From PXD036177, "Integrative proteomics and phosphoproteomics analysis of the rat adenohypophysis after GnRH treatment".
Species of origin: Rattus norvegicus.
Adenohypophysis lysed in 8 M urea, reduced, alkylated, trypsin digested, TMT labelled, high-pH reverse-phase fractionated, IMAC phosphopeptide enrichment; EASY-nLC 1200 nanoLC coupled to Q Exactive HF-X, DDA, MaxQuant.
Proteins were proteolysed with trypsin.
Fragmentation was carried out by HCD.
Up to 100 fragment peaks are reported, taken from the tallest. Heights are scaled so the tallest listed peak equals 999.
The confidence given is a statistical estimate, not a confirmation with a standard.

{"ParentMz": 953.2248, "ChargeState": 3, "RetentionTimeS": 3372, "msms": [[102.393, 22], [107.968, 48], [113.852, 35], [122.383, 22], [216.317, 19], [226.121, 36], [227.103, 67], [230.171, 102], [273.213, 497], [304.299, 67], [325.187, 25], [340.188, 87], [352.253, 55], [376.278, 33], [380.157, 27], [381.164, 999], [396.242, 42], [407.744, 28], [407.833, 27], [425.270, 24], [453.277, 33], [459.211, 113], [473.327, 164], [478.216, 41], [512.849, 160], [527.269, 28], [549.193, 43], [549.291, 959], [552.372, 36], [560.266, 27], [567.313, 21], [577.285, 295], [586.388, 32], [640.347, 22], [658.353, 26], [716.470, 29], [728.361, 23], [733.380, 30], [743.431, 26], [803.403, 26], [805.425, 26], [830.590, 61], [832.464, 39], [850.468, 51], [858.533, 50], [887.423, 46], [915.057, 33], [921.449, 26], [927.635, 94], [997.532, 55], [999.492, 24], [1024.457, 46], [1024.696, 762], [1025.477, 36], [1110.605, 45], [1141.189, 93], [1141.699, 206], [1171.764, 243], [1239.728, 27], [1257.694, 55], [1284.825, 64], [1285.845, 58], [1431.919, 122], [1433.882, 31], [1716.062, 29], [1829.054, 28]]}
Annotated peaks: {"381.164": "b1", "549.291": "a3", "1024.696": "y5", "577.285": "b3", "1171.764": "y6", "1141.699": "y17^2+ 13C", "473.327": "y2", "512.849": "y5^2+", "1431.919": "y8", "230.171": "whole tag", "927.635": "y4", "1141.189": "y17^2+", "340.188": "PEL internal", "227.103": "PE internal", "1284.825": "y7", "830.590": "y3", "478.216": "b2", "552.372": "PPK(tmt) internal", "915.057": "y13^2+", "376.278": "y1", "586.388": "y6^2+", "716.470": "y8^2+", "325.187": "LGGP internal", "567.313": "PELLGG internal"}
Peptide matches:
* (tmt)-C(triox)PVPELLGGPSVFIFPPK(tmt)PK(tmt) 90%
Molecular formula: C127[13C]12H220N25[15N]3O33S; Precursor error: +3.3 ppm; Share of listed intensity explained: 70%; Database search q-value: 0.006; Order taken from the database: P4-L7, G8-V12